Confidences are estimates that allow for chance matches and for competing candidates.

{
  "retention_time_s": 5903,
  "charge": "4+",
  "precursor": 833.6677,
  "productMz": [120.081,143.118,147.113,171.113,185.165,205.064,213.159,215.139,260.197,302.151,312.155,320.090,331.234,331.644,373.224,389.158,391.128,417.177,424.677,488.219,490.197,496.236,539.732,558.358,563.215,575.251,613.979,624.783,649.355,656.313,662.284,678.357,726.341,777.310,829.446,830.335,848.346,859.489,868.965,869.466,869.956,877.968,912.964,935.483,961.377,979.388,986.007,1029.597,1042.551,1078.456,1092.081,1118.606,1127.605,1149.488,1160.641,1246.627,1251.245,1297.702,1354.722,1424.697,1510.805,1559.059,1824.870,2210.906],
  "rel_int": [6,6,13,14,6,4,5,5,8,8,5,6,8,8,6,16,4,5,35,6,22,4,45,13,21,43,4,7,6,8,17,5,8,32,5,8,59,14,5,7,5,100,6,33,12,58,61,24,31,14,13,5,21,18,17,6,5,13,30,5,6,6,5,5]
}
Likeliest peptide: M(ox)GDTAAVDAMVAVLTDPFGVGHMGITAENLAIK - 0.99
Formula: C144H235N37O47S3
Calculated monoisotopic mass: 3330.6298 Da
Mass error: +3.6 ppm
Matched intensity: 73%
Bonds covered: 24 of 32
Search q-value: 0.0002
From protein: Acetyl-CoA acetyltransferase (THSYN_06770, A0A2K8U520)
Position in protein: 136-168
Taxon: Candidatus Thiodictyon
Stretches of unproven order: M1-G2, T4-A6, G19-V20, G24-I25, T26-E28, N29-L30
Explained peaks: 120.081 is imm(F), 143.118 is int. AV-CO, 147.113 is y1, 171.113 is int. AV, 185.165 is int. VL-CO, 205.064 is b2, 213.159 is int. VL, 215.139 is int. LT, 260.197 is y2, 302.151 is int. AMV, 320.090 is b3, 331.234 is y3, 417.177 is int. DPFG, 558.358 is y5, 563.215 is b6, 649.355 is y12^2+, 662.284 is b7, 777.310 is b8, 829.446 is y16^2+, 830.335 is b9-H2O, 848.346 is b9, 859.489 is y8, 868.965 is y17-H2O^2+, 869.466 is y17-H2O^2+ isotope, 877.968 is y17^2+, 935.483 is y18^2+, 961.377 is b10-H2O, 979.388 is b10, 986.007 is y19^2+, 1029.597 is y10, 1042.551 is y20^2+, 1078.456 is b11, 1092.081 is y21^2+, 1118.606 is y22-H2O^2+, 1127.605 is y22^2+, 1149.488 is b12, 1160.641 is y11, 1297.702 is y12, 1354.722 is y13, 1510.805 is y15

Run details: Sample from Candidatus Thiodictyon syntrophicum str. Cad16. Protein cleavage by trypsin. Instrument and fragmentation method: Q Exactive, HCD.